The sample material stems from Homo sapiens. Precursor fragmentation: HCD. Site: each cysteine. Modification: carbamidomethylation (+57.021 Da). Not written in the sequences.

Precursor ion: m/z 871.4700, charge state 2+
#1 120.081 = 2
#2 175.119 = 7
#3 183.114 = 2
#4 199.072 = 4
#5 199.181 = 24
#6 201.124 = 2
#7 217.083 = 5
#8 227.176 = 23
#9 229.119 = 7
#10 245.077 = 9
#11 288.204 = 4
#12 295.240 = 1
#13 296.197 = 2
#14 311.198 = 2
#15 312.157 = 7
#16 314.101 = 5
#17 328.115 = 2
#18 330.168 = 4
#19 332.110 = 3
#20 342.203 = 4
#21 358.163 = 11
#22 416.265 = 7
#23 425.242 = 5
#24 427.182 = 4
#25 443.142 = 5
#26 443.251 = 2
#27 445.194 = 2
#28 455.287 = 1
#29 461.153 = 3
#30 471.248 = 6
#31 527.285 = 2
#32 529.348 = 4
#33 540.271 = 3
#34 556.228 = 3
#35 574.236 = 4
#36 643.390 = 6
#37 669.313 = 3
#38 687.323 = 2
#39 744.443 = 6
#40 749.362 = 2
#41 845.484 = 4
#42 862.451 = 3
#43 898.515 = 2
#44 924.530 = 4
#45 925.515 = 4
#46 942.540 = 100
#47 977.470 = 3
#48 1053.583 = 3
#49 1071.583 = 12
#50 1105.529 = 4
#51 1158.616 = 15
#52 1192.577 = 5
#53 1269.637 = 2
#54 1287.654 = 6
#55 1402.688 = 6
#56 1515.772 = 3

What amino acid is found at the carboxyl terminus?
Arginine, written R.

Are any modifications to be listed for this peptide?
The answer is no.

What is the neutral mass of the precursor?
The calculation (m/z − 1.00728) × 2 returns 1740.925 Da.

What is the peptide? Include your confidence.
ILIDESEPTTNIQIR - very strong

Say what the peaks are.
m/z 175.119: y1
m/z 288.204: y2
m/z 416.265: y3
m/z 529.348: y4
m/z 643.390: y5
m/z 744.443: y6
m/z 845.484: y7
m/z 942.540: y8
m/z 1071.583: y9
m/z 1158.616: y10
m/z 1287.654: y11
m/z 1402.688: y12
m/z 1515.772: y13
m/z 227.176: b2
m/z 455.287: b4
m/z 924.530: y8-H2O
m/z 925.515: y8-NH3
m/z 527.285: y9-H2O^2
m/z 1269.637: y11-H2O
m/z 199.181: a2
m/z 199.072: int. ES-H2O
m/z 201.124: int. ID-CO
m/z 217.083: int. ES
m/z 229.119: int. ID
m/z 245.077: int. DE
m/z 314.101: int. DES-H2O
m/z 332.110: int. DES
m/z 342.203: int. LID
m/z 358.163: int. IDE
m/z 445.194: int. IDES
m/z 461.153: int. DESE
m/z 471.248: int. LIDE

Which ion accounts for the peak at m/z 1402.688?
That peak, m/z 1402.688, is y12: the last 12 residues (DESEPTTNIQIR), charge 1+.

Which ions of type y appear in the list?
y1, y2, y3, y4, y5, y6, y7, y8, y9, y10, y11, y12 and y13.

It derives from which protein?
NSFL1 cofactor p47 (NSFL1C, Q9UNZ2), residues 287 to 301.

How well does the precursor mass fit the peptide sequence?
That is an error of -0.2 ppm, since the calculated m/z is 871.4702.